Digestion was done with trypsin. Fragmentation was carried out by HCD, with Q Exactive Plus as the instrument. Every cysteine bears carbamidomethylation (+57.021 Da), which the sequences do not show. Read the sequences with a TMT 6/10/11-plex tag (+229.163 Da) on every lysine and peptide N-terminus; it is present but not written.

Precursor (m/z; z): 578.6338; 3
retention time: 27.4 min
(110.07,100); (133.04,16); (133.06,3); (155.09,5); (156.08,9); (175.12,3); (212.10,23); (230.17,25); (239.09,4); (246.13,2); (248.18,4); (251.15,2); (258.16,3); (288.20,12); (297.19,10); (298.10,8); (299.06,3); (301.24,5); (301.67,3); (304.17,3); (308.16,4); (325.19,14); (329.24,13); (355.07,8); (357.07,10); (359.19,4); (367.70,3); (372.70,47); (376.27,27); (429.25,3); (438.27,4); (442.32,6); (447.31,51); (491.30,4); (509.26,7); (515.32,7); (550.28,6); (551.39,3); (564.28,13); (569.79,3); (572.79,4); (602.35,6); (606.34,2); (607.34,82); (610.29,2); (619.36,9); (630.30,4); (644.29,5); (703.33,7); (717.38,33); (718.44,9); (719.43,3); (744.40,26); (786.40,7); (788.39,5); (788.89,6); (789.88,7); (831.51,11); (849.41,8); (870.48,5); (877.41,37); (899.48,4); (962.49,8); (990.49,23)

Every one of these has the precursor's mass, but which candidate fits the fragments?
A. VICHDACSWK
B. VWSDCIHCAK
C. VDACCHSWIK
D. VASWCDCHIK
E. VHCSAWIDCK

The answer is VWSDCIHCAK, option B. Matched ions (b and y): 5 for A, 18 for B, 4 for C, 3 for D and 3 for E.

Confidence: secure
Labelled peaks:
* 110.07 = immonium H
* 607.34 = y3
* 447.31 = y2
* 372.70 = y4^2
* 877.41 = b5
* 717.38 = b4
* 376.27 = y1
* 744.40 = y4
* 230.17 = tag ion
* 990.49 = b6
* 133.04 = immonium C(cam)
* 564.28 = b7^2
* 329.24 = b1
* 849.41 = a5
* 298.10 = internal HC
* 962.49 = a6
* 515.32 = b2
* 509.26 = y6^2
* 703.33 = y9^2
* 602.35 = b3
* 301.24 = a1
* 644.29 = b8^2
* 429.25 = y5^2
* 304.17 = y3^2
* 610.29 = y8^2
* 251.15 = internal IH